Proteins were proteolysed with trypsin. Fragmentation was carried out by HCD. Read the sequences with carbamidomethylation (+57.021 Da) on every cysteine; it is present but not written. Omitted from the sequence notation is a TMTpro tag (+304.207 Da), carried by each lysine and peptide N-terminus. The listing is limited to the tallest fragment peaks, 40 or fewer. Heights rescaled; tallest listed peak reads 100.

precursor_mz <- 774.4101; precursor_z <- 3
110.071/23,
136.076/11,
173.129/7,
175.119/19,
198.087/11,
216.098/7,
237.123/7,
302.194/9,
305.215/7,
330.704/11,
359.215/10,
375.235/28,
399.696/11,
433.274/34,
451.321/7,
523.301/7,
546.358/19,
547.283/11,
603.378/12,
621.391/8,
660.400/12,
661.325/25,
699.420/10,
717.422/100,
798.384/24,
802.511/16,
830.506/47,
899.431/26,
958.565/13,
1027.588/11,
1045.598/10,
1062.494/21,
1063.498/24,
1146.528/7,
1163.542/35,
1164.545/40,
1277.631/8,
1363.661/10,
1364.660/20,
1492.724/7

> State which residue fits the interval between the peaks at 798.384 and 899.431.
The gap equals 101.047 and corresponds to threonine (T), which has a residue mass of 101.048.

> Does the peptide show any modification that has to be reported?
No modifications to list.

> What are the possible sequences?
* QIGGGIQSITYTHNGDISR (prob. 0.99)

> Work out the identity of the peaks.
H immonium 110.071
Y immonium 136.076
y1+ 175.119
QS-H2O internal 198.087
QS internal 216.098
y4-NH3++ 237.123
tag ion 305.215
y3+ 375.235
y7++ 399.696
b1+ 433.274
b2+ 546.358
y5+ 547.283
b3+ 603.378
b4+ 660.400
y6+ 661.325
b5+ 717.422
y7+ 798.384
a6+ 802.511
b6+ 830.506
y8+ 899.431
b7+ 958.565
b8-H2O+ 1027.588
b8+ 1045.598
y9+ 1062.494
y9+ isotope 1063.498
y10-NH3+ 1146.528
y10+ 1163.542
y10+ isotope 1164.545
y12+ 1363.661

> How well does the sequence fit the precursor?
theoretical_mz=774.4105; error=-0.5 ppm.

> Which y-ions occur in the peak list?
y1, y3, y5, y6, y7, y8, y9, y10 and y12.

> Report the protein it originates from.
DNA-directed RNA polymerase, mitochondrial (POLRMT, O00411), residues 1090 to 1108.